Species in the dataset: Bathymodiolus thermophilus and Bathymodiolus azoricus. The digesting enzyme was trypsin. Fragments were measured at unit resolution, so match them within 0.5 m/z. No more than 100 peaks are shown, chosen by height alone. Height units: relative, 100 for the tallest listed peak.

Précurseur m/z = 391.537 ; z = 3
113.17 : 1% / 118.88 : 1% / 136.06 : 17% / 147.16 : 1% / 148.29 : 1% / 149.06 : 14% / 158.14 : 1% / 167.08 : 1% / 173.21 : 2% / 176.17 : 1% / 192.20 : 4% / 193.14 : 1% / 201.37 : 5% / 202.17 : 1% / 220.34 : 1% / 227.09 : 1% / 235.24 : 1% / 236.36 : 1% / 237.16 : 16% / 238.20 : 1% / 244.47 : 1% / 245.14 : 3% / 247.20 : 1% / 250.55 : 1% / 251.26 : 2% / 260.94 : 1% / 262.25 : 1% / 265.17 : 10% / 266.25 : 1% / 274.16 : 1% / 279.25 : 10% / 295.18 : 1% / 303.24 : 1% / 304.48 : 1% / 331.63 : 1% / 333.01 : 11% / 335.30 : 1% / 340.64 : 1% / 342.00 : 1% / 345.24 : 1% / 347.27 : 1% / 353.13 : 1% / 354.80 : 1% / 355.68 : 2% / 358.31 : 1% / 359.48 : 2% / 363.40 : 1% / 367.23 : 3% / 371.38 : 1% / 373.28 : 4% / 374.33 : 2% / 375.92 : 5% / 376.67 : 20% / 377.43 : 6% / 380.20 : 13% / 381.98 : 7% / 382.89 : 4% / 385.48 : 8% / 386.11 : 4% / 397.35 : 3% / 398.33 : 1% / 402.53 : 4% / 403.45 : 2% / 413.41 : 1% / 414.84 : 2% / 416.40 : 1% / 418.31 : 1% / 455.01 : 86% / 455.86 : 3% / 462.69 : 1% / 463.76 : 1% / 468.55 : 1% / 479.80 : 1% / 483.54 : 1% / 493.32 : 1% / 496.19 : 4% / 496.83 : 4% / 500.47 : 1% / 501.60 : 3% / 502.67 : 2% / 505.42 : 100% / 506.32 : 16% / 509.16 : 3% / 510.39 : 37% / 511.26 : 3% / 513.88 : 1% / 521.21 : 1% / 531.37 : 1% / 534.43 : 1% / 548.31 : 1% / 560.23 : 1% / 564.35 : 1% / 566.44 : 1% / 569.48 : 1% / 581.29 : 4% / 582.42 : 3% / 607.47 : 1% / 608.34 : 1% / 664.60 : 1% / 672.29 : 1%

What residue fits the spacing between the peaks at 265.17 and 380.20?
It works out to 115.03, which fits aspartate (D) (residue mass 115.03).

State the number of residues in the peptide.
Peptide length = 9 residues.

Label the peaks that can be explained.
y8 2+ (505.42), y7 2+ (455.01), imm. Y (136.06), a2 (237.16), b3 (380.20), y5 2+ (333.01), b2 (265.17), y6 2+ (397.35), b4 (509.16)

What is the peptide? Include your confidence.
YTDEYVVRK
Confidence: 99%
Runners-up: none found

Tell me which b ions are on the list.
b2, b3 and b4.

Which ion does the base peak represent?
The annotation at m/z 505.42 is y8 2+, which stands for the last 8 residues (TDEYVVRK), charge 2+.

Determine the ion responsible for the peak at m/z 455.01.
m/z 455.01 = y7 2+; the last 7 residues (DEYVVRK), charge 2+.